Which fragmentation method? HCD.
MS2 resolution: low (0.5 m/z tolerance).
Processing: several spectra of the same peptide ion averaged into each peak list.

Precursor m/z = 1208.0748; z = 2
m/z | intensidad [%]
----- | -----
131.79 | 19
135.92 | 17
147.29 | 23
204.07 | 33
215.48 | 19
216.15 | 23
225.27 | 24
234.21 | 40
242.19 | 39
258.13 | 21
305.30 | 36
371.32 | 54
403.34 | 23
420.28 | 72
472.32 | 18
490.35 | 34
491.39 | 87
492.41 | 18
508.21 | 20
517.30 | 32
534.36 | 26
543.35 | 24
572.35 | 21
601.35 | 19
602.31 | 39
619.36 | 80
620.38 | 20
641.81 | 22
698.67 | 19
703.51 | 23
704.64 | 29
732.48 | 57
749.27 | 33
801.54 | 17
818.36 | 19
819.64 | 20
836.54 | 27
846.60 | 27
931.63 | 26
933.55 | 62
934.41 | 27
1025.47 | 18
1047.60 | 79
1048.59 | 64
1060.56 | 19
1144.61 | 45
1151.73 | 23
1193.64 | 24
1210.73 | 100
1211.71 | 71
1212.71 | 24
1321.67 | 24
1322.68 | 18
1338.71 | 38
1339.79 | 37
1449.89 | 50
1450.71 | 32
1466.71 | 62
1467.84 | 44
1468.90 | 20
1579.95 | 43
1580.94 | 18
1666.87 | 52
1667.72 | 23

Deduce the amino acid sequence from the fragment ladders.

The precursor at m/z 1208.0748, charge 2+, has a neutral mass of 2414.135 Da.

Stepping through the y ions from the C-terminus, beginning from water plus a proton (19.018):
y1 147.29: +128.27 = K/Q
y2 234.21: +86.92 = S
y3 305.30: +71.09 = A
y4 420.28: +114.98 = D
y5 491.39: +71.11 = A
y6 619.36: +127.97 = K/Q
y7 732.48: +113.12 = L/I
y8 846.60: +114.12 = N
y9 933.55: +86.95 = S
y10 1047.60: +114.05 = N
y11 1210.73: +163.13 = Y
y12 1338.71: +127.98 = K/Q
y13 1466.71: +128.00 = K/Q
y14 1579.95: +113.24 = L/I
y15 1666.87: +86.92 = S
The whole peptide (MH+) lies 748.27 above the last y ion, matching a stretch of undetermined residues

b series, N-terminal end first, starting from the mass of a proton (1.007):
b2 242.19: +241.18 = a mass that would fit K/Q + L/I
b3 371.32: +129.13 = E
b4 534.36: +163.04 = Y
b? 836.54: +302.18 = a stretch of undetermined residues

Given the precursor mass, the b ion at 534.36 and the y ion at 1666.87 break bonds that are 214.92 apart: a mass that would fit K/Q + S, or N + T

That gives <241.18>EY<214.92>SL(K/Q)(K/Q)YNSNL(K/Q)ADAS(K/Q); these steps do not settle the rest. Mass does not tell L from I, so L stands for either.

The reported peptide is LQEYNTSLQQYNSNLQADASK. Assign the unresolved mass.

LQ weighs 241.143, for the gap of 241.18.
NT weighs 215.091, for the gap of 214.92.
The whole peptide comes to 2414.135 Da, against 2414.135 measured.

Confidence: 99%
Fragment annotation:
mz,ion
147.29,y1+ +K
234.21,y2+ +S
305.30,y3+ +A
420.28,y4+ +D
491.39,y5+ +A
619.36,y6+ +Q
732.48,y7+ +L
846.60,y8+ +N
933.55,y9+ +S
1047.60,y10+ +N
1210.73,y11+ +Y
1338.71,y12+ +Q
1466.71,y13+ +Q
1579.95,y14+ +L
1666.87,y15+ +S
1151.73,y20++
242.19,b2+ +LQ
371.32,b3+ +E
534.36,b4+ +Y
836.54,b7+ +NTS
216.15,y2-H2O+
403.34,y4-NH3+
601.35,y6-H2O+
602.31,y6-NH3+
1193.64,y11-NH3+
1321.67,y12-NH3+
225.27,b2-NH3+
517.30,b4-NH3+
818.36,b7-H2O+
931.63,b8-H2O+
1060.56,b9-NH3+
492.41,y5+ M+1
934.41,y9+ M+1
1048.59,y10+ M+1
1211.71,y11+ M+1
1322.68,y12-NH3+ M+1
1339.79,y12+ M+1
1467.84,y13+ M+1
1580.94,y14+ M+1
1667.72,y15+ M+1